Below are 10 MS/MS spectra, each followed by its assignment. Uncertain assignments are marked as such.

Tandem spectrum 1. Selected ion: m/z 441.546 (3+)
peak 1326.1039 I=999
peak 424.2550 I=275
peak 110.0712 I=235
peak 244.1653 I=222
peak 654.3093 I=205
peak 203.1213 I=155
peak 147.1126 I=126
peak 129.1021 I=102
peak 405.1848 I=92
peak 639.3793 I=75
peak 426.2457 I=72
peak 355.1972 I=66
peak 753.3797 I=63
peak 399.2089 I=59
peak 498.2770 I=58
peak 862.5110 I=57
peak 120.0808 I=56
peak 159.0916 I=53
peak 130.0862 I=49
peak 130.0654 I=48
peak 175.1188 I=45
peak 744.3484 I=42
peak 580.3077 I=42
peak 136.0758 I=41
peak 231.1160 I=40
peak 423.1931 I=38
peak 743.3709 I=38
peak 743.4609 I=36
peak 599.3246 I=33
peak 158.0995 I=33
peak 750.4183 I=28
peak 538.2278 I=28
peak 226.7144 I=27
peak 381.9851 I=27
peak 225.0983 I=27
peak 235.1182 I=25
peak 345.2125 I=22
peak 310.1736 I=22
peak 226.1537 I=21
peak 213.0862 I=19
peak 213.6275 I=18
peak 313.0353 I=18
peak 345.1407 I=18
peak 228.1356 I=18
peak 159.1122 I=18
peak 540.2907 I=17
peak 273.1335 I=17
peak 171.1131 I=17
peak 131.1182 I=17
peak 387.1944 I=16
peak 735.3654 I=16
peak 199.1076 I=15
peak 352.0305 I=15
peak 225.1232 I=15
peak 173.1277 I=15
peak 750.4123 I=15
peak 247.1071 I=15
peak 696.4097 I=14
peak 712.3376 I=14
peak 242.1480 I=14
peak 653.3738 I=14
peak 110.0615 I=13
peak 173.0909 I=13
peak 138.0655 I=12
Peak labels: Imm-H 110.0712 | b4-H2O 405.1848 | y3 399.2089 | y4 498.2770 | Imm-W 159.0916 | y1 175.1188 | b4 423.1931 | y5 599.3246 | b5 538.2278 | b2 225.0983
Candidate: HSPTDWTVSHR (prob. 0.95)
Chemical formula: C57H83N19O18

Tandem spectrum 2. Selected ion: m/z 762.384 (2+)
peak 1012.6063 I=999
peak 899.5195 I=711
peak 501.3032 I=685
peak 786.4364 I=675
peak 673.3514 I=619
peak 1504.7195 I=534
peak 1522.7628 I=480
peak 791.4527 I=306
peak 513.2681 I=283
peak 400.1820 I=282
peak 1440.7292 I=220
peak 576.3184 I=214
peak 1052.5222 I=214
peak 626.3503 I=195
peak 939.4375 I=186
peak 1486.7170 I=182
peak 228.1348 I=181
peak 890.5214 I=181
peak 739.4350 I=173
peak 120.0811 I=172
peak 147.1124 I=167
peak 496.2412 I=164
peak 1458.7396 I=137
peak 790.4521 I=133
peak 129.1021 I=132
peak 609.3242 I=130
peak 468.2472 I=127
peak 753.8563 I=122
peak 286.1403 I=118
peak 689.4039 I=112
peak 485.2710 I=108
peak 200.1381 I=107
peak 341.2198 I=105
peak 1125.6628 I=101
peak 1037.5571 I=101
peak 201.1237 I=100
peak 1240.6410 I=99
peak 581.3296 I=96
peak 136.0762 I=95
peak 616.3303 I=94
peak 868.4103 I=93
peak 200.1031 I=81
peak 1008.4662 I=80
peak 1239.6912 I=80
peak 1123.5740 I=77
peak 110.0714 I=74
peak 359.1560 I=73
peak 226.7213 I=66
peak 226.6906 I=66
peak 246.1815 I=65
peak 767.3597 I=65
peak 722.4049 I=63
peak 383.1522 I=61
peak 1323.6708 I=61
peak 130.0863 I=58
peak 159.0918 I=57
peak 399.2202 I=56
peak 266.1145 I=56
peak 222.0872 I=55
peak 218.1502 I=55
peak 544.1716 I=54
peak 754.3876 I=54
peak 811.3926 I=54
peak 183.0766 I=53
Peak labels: y9 1052.5222 | y8 939.4375 | b4 359.1560 | y6 767.3597
Candidate: ATDAILATLMSC[Carbamidomethyl]TR (prob. 0.70)

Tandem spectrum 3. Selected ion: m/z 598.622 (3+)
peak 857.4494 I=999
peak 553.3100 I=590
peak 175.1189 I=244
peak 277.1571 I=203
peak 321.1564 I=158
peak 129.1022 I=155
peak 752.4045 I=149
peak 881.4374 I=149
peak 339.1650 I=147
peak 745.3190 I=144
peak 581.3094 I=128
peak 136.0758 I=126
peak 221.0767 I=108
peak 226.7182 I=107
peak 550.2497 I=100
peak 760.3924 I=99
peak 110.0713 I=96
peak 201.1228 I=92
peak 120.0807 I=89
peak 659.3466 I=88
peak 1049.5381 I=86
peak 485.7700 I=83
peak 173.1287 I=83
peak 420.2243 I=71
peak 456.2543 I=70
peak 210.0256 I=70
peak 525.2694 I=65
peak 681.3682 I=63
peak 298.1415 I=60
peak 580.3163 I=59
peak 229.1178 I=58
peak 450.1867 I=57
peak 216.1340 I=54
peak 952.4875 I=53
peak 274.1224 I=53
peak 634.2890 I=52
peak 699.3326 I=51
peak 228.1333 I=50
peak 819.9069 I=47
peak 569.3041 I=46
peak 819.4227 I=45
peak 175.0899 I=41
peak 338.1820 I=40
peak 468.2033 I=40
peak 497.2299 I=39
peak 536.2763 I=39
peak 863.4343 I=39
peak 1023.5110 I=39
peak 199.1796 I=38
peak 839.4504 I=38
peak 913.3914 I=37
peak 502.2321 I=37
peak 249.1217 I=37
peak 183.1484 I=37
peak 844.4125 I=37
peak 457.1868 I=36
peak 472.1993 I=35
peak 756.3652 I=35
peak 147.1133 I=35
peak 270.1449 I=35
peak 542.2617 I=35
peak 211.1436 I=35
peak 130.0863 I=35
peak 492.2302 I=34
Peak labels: y5 553.3100 | y1 175.1189 | y5(2+) 277.1571 | y7 752.4045 | y8 881.4374 | b7 745.3190 | y10 1049.5381 | y4 456.2543 | y10(2+) 525.2694 | y6 681.3682 | int. PAE 298.1415 | y9 952.4875 | b3 274.1224 | a2 175.0899 | y5-NH3 536.2763 | y8-H2O 863.4343 | b5 502.2321
Candidate: MAALDDQPAEAQPPSPR (prob. 0.99)
Chemical formula: C75H120N22O27S

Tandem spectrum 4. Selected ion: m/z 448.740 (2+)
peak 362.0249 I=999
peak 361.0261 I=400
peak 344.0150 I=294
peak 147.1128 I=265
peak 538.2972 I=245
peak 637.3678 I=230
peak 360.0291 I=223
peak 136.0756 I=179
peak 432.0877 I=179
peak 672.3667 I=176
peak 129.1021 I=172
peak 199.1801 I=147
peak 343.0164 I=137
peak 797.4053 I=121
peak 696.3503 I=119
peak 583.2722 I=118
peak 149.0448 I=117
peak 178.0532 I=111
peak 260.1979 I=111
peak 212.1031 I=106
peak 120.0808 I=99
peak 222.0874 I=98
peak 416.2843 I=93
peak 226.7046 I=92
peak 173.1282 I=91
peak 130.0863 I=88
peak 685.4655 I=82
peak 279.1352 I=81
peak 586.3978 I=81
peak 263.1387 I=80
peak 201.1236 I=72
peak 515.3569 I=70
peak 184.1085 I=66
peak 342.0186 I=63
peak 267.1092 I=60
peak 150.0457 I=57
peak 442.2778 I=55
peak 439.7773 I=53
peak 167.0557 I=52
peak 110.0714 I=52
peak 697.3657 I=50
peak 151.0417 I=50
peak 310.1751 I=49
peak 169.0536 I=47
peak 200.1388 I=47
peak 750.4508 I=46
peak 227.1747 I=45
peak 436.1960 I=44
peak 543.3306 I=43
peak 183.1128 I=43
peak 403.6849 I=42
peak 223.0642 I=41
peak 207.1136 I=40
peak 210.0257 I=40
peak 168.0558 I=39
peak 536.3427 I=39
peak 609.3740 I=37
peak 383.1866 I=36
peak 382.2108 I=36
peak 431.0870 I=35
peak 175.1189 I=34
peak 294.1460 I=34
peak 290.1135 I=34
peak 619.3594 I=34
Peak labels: y1 147.1128 | y1-H2O 129.1021 | y7 797.4053 | y6 696.3503 | y5 583.2722 | Imm-F 120.0808 | a2 173.1282 | y1-NH3 130.0863 | b2 201.1236 | b2-H2O 183.1128
Candidate: VTLFSDSK (prob. 0.90)
Chemical formula: C40H65N9O14

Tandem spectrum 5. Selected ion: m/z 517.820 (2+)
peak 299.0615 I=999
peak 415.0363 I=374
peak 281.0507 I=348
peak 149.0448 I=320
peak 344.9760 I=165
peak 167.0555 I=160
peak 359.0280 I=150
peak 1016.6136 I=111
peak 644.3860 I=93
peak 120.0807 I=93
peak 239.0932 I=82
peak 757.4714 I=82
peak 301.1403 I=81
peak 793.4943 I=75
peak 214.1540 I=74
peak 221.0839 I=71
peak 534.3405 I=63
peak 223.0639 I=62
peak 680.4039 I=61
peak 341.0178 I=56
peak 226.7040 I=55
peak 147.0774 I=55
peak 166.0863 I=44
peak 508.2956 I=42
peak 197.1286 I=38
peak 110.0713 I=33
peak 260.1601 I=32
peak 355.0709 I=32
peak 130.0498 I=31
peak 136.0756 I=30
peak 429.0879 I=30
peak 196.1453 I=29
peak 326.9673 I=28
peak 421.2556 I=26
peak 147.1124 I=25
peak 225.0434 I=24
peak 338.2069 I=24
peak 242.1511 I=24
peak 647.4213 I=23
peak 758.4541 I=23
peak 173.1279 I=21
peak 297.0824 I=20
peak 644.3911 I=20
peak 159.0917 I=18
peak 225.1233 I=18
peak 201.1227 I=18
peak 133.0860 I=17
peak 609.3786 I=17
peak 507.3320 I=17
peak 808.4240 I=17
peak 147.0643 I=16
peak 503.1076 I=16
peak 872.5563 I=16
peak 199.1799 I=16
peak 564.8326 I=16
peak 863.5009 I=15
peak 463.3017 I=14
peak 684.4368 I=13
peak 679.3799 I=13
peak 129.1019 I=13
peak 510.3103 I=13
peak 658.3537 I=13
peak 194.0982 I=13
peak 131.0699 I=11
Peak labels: b6-H2O 644.3860 | b7-H2O 757.4714 | y7 793.4943 | a2 214.1540 | y6 680.4039 | y1 147.0774 | Imm-H 110.0713 | y2 260.1601 | y1-NH3 130.0498 | b3-NH3 338.2069 | b2 242.1511 | b7-NH3 758.4541 | b2-NH3 225.1233 | y5 609.3786 | b5-H2O 507.3320 | y4 510.3103
Candidate: QILAVHLLQ (prob. 0.90)
Chemical formula: C48H83N13O12

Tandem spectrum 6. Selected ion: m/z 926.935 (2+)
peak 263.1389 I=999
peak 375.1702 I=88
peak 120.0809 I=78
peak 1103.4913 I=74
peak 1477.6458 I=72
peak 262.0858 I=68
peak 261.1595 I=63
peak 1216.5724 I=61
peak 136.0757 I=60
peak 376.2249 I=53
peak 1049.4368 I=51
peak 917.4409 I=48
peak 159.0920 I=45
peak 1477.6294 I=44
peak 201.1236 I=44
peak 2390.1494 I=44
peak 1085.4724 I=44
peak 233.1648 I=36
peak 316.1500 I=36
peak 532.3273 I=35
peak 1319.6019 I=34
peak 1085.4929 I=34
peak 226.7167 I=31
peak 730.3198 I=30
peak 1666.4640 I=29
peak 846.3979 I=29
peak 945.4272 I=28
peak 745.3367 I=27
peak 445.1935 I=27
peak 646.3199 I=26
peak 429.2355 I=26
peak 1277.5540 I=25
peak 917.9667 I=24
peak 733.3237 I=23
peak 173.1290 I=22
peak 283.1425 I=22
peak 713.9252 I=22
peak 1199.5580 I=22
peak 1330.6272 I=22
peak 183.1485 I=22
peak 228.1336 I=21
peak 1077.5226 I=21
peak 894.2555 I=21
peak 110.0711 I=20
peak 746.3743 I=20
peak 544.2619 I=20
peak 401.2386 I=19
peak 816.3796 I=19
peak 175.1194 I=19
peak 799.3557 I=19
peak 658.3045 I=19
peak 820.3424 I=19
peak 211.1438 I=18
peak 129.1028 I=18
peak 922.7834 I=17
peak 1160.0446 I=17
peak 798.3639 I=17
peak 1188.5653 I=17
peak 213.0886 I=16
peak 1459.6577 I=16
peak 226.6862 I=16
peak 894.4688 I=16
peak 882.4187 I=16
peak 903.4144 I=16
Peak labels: y2 263.1389 | int. INM[Oxidation] 375.1702 | Imm-F 120.0809 | b11 1103.4913 | b14 1477.6458 | int. NM[Oxidation] 262.0858 | b12 1216.5724 | y3 376.2249 | b2 201.1236 | b11-H2O 1085.4724 | b3 316.1500 | b9 945.4272 | b7 745.3367 | int. TDID 445.1935 | b4 429.2355 | a2 173.1290 | b12-NH3 1199.5580 | b13 1330.6272 | int. LP-CO 183.1485 | int. IN 228.1336 | b5 544.2619 | a4 401.2386 | b8 816.3796 | b8-NH3 799.3557 | b6 658.3045 | int. LP 211.1438 | b8-H2O 798.3639 | b14-H2O 1459.6577
Candidate: VTDIDNSAESAINM[Oxidation]LPF (prob. 0.99)
Chemical formula: C79H125N19O30S

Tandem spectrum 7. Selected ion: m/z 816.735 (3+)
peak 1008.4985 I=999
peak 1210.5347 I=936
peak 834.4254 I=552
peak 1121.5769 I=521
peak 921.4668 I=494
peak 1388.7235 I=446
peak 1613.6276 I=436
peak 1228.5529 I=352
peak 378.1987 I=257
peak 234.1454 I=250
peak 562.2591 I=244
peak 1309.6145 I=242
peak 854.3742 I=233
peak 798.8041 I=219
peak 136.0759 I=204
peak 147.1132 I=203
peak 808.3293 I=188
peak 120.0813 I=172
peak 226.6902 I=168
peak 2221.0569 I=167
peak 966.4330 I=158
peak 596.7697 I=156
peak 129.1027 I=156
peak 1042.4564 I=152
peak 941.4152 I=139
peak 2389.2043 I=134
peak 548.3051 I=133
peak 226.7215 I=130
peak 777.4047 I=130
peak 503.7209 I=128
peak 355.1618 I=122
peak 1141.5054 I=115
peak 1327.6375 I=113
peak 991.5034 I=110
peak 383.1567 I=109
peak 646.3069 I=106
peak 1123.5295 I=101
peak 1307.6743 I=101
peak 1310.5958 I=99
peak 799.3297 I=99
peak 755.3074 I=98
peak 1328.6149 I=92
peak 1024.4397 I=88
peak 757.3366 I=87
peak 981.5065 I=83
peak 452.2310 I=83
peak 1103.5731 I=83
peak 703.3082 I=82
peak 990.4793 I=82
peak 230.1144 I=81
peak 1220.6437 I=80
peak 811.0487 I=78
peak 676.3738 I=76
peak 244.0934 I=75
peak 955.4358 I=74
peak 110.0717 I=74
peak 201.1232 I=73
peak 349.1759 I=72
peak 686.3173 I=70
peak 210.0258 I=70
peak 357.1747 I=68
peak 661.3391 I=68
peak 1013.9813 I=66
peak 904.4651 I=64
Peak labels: y11 1008.4985 | b11-H2O 1210.5347 | y9 834.4254 | y12 1121.5769 | y10 921.4668 | y15-H2O 1388.7235 | b11 1228.5529 | y4 378.1987 | y2 234.1454 | b10-H2O(2+) 562.2591 | b12-H2O 1309.6145 | b7 854.3742 | Imm-Y 136.0759 | y1 147.1132 | y1-H2O 129.1027 | b9 1042.4564 | b8 941.4152 | y6 548.3051 | y8 777.4047 | b10 1141.5054 | b12 1327.6375 | y14 1307.6743 | b6 755.3074 | b9-H2O 1024.4397 | y10-H2O(2+) 452.2310 | y12-H2O 1103.5731 | y11-H2O 990.4793 | int. TQ 230.1144 | y13 1220.6437 | prec-NH3(3+) 811.0487 | y7 676.3738 | Imm-H 110.0717 | int. TV 201.1232
Candidate: YEHD[Dehydrated]DIVSTVSVLSSGTQAVSGSK (prob. 0.30) / YEHDD[Dehydrated]IVSTVSVLSSGTQAVSGSK (prob. 0.30) / YE[Dehydrated]HDDIVSTVSVLSSGTQAVSGSK (prob. 0.20)
The site of the modification is ambiguous.

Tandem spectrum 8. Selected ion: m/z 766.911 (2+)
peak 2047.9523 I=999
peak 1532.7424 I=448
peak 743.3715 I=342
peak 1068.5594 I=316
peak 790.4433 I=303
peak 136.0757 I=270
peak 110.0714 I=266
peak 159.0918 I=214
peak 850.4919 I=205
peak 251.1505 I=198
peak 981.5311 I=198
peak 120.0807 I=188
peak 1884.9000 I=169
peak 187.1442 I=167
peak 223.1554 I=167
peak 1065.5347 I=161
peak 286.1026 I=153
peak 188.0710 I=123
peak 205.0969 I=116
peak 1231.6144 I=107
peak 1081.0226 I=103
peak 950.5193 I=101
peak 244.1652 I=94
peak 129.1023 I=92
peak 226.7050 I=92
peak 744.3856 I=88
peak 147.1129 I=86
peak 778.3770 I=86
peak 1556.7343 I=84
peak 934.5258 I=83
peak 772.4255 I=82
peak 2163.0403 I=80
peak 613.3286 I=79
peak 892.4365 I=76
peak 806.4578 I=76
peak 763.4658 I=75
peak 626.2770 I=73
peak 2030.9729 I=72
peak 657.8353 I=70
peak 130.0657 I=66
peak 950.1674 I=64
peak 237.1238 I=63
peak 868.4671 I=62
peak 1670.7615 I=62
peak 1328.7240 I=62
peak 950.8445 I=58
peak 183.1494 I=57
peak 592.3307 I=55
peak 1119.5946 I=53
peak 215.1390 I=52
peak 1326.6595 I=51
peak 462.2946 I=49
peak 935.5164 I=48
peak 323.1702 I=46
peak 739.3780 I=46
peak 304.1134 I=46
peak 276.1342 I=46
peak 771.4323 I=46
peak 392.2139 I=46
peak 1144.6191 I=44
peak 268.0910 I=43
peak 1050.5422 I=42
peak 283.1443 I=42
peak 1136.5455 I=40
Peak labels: y7 743.3715 | b8 790.4433 | Imm-W 159.0918 | y10 1065.5347 | y1 205.0969 | b14 1328.7240 | y2 276.1342
Candidate: LGPISPPQPPSVSAW (prob. 0.75)

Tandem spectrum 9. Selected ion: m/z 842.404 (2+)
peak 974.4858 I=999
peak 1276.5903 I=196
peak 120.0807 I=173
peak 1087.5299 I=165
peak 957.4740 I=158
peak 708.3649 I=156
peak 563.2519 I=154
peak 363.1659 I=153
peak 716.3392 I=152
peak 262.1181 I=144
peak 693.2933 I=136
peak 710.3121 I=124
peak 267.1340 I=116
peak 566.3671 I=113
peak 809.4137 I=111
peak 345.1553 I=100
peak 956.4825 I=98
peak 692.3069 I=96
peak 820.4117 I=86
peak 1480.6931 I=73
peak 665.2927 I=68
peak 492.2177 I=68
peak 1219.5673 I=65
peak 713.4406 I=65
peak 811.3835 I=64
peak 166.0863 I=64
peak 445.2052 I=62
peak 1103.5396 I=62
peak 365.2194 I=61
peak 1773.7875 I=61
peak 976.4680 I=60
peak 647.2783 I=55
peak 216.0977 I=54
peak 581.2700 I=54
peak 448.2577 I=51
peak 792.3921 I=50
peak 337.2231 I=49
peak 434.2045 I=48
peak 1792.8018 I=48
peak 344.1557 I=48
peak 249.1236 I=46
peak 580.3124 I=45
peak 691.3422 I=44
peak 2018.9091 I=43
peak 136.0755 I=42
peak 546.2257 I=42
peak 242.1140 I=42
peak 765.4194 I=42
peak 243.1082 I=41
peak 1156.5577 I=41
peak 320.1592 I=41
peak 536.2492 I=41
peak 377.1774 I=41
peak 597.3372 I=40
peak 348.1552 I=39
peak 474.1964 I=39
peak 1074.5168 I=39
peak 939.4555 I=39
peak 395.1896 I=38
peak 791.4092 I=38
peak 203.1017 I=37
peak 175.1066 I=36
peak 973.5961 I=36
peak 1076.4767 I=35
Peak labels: y9 974.4858 | Imm-F 120.0807 | y9-NH3 957.4740 | b5-H2O 563.2519 | b3 363.1659 | b2 262.1181 | b6-NH3 693.2933 | b6 710.3121 | y2 267.1340 | b3-H2O 345.1553 | y9-H2O 956.4825 | b6-H2O 692.3069 | y7 820.4117 | b4-H2O 492.2177 | y1 166.0863 | int. FAEP 445.2052 | y10 1103.5396 | int. PGPI 365.2194 | int. NT 216.0977 | b5 581.2700 | int. NTFA 434.2045 | int. TNQ 344.1557 | y2-H2O 249.1236 | int. NQ 243.1082 | y11-H2O 1156.5577 | int. TFA 320.1592 | y3-H2O 377.1774 | int. FAE 348.1552 | b10 1074.5168 | y3 395.1896
Candidate: FNTFAEPGPITNQTF (prob. 0.99)
Chemical formula: C78H110N18O24

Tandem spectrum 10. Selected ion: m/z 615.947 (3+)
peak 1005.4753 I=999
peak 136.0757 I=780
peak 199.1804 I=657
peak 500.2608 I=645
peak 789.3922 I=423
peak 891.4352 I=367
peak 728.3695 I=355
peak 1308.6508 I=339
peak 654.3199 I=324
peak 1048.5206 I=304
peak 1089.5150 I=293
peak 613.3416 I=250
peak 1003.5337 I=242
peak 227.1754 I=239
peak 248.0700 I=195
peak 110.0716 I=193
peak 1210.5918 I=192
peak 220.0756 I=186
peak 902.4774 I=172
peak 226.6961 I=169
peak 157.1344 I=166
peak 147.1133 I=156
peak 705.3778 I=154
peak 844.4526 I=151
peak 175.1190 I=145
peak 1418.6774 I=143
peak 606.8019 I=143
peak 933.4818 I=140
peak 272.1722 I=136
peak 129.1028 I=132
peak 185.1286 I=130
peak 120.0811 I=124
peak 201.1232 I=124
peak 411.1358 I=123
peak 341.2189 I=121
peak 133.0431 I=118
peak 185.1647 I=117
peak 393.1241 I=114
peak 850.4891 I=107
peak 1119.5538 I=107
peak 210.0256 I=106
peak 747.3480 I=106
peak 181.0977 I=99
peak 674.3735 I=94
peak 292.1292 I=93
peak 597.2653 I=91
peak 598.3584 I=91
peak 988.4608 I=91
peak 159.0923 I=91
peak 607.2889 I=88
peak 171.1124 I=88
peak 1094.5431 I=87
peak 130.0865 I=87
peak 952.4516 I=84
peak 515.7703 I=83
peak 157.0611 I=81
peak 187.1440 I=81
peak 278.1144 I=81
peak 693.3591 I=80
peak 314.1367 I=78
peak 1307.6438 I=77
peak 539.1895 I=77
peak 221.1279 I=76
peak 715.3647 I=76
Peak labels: Imm-Y 136.0757 | y12(2+) 654.3199 | b2 248.0700 | Imm-H 110.0716 | y11 1210.5918 | a2 220.0756 | y13-NH3 1418.6774 | y2-H2O 201.1232 | b3 411.1358 | a1 133.0431 | b3-H2O 393.1241 | y6 693.3591 | y12 1307.6438 | b4 539.1895
Candidate: C[Carbamidomethyl]SYQPTMEGVHTVHVT (prob. 0.75)

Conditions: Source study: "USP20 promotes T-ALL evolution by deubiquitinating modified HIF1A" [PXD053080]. Material from Homo sapiens was analysed. Digestion was done with trypsin. Instrument = Orbitrap Exploris 480. Where isotope peaks gave a fragment's charge, it was converted to its singly charged m/z.